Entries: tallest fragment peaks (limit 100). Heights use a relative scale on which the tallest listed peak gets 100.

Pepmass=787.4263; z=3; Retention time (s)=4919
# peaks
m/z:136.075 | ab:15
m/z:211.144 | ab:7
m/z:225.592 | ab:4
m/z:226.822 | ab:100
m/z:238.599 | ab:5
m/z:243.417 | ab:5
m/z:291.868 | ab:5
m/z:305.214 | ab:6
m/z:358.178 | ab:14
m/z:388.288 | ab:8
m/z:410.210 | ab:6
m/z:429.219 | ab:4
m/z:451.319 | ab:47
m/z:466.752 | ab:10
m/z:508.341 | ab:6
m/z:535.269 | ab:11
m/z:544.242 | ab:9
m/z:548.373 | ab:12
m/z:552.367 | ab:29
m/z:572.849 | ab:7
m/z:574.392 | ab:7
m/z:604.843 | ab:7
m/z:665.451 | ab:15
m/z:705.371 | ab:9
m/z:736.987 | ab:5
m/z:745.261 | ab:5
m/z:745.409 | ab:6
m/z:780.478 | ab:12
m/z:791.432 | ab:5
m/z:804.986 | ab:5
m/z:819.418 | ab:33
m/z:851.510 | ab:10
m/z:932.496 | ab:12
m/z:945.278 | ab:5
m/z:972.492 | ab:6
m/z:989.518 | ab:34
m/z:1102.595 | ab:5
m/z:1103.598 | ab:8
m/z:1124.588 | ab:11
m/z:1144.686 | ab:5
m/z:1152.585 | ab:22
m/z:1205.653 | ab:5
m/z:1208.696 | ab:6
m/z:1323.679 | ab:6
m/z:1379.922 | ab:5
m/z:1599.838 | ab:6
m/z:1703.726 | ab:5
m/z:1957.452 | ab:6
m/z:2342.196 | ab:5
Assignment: (+304.21)-DDLGNLGYPLM(+15.99)ADLTK(+304.21)
ID confidence: 0.99
Mods: a TMTpro tag on the N-terminus, oxidation on M11 and a TMTpro tag on K16
Elemental formula: C92[13C]14H172N20[15N]4O33S
Theoretical neutral mass: 2359.2590 Da
Mass error: -0.8 ppm
Bond coverage: 11 of 15
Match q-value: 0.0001
From protein: Thioredoxin peroxidase (Bd3525, Q6MHL7)
Species: Bdellovibrio bacteriovorus
Measured neutral mass: 2359.257 Da
Peak labels: 136.08: imm(Y), 211.14: internal PL, 305.21: cleaved tag, 358.18: internal PLM(+15.99), 429.22: internal PLM(+15.99)A, 451.32: y1, 535.27: b2, 544.24: internal PLM(+15.99)AD, 552.37: y2, 572.85: y8-CH4SO++, 604.84: y8++, 665.45: y3, 705.37: b4, 780.48: y4, 819.42: b5, 851.51: y5, 932.50: b6, 972.49: b7-NH3, 989.52: b7, 1124.59: a8, 1144.69: y8-CH4SO, 1152.59: b8, 1208.70: y8

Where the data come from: Organism of origin: Bdellovibrio bacteriovorus HD100. Experimental condition: strain: HD100 and K-12 MG1655; material: cell pellet; genotype: wild type; medium: Ca/HEPES buffer. Proteins were proteolysed with trypsin. The mass spectrometer used for acquisition was Orbitrap Fusion Lumos.